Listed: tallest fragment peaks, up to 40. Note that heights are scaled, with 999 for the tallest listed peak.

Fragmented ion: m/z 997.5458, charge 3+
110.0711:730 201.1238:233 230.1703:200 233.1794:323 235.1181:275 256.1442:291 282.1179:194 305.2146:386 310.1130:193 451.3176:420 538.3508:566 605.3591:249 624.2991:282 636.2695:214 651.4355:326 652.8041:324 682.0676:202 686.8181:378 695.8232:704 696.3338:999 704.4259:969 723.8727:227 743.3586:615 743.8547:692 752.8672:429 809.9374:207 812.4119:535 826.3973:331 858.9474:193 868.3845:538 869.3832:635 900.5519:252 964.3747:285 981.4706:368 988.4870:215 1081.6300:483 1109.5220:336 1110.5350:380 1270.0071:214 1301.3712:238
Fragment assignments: y1 +K(tmtpro) 451.3176 | y2 +S 538.3508 | y3 +I 651.4355 | y6 +PWF 1081.6300 | y12++ 858.9474 | b3 +(tmtpro)-TQA 605.3591 | b4 +V 704.4259 | b6-H2O 900.5519 | int. HDG 310.1130 | int. PHDGTQ 636.2695 | immonium H 110.0711 | whole tag 305.2146
Putative peptide: (tmtpro)-TQAVLTVQEPHDGTQPWFISK(tmtpro) [0.90]
Modifications: a TMTpro tag on the N-terminus and a TMTpro tag on K21
Formula: C124[13C]14H214N30[15N]4O39
Calculated mass: 2989.6159 Da
Precursor mass error: -0.1 ppm
Explained intensity: 32%
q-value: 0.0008
Protein: Myosin light chain kinase, smooth muscle (MYLK, Q15746)
Protein's organism: Homo sapiens

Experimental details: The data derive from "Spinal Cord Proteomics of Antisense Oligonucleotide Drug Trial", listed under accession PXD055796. The sample was sourced from Homo sapiens. Experimental condition: run type: fraction series; material: spinal cord tissue; extract: high-pH reversed-phase peptide fraction; fraction: 05. The sample was digested using trypsin. Data were collected with HCD fragmentation on Orbitrap Astral.